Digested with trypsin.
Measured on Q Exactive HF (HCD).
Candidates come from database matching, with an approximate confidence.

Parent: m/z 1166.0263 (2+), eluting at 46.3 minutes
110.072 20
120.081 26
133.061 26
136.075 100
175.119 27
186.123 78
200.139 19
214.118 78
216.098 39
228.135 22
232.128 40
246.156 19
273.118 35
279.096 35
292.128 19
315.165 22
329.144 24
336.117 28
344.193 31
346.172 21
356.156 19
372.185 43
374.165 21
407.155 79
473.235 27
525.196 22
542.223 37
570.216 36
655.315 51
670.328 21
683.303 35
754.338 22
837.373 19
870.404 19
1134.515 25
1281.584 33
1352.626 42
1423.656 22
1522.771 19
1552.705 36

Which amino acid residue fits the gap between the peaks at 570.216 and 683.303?
They sit 113.087 apart, and that matches leucine or isoleucine (L/I) (residue mass 113.084).

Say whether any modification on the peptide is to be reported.
No modification to report.

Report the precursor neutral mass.
The value is 2330.038 Da, the product of (m/z − 1.00728) and 2.

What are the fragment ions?
136.075	imm Y
407.155	b4
214.118	y2-H2O
372.185	GTNV internal
1352.626	b13
232.128	y2
216.098	TN internal
542.223	a5
1552.705	b15
570.216	b5
279.096	YD internal
273.118	GTN internal
683.303	b6
1281.584	b12
336.117	GYD internal
133.061	y1
120.081	imm F
1134.515	b11
329.144	y3-NH3
754.338	b7
315.165	TNV internal
1423.656	b14
346.172	y3
374.165	TGTN internal
110.072	imm H
292.128	b3
837.373	b8-H2O

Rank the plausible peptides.
- AGYDYLATAAHFAAESSTGTNVN | secure, 99%